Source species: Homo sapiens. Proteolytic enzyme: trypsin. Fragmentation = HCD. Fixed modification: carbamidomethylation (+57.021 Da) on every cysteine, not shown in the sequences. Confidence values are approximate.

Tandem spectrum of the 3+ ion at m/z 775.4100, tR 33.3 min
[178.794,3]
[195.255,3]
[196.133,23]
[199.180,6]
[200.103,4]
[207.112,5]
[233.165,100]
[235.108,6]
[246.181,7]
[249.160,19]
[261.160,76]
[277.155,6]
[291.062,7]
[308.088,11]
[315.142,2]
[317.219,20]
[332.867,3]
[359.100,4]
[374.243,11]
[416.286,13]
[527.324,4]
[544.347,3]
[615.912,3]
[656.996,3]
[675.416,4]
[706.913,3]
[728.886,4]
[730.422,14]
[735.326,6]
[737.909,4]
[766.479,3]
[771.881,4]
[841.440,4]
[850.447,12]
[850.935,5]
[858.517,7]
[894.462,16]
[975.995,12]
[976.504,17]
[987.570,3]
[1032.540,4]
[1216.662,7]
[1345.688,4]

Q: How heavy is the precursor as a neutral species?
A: 2323.208 Da, found by subtracting 1.00728 from the m/z and multiplying the difference by 3.

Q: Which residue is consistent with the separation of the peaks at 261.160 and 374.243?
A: The residue matching the gap of 113.083 is leucine or isoleucine (L/I), residue mass 113.084.

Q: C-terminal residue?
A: Lysine (K).

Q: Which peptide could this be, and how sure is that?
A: FLIYAQDKETQEKWQVAVK, good, 90%

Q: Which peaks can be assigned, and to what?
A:
int AQ 200.103
int YA-CO 207.112
a2 233.165
int YA 235.108
y2 246.181
int IY-CO 249.160
b2 261.160
int IY 277.155
int WQ 315.142
y3 317.219
b3 374.243
y4 416.286
y5-NH3 527.324
y5 544.347
y12-NH3++ 728.886
y6 730.422
y14-NH3++ 850.447
y7 858.517
y15++ 894.462
y16++ 975.995
y16++ iso1 976.504
y8 987.570
y17++ 1032.540
y10 1216.662

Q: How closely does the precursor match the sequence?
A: Error -5.6 ppm vs. calculated m/z 775.4144.

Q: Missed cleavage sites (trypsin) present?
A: 2 (after K8 and K13).

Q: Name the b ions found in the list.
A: b2 and b3.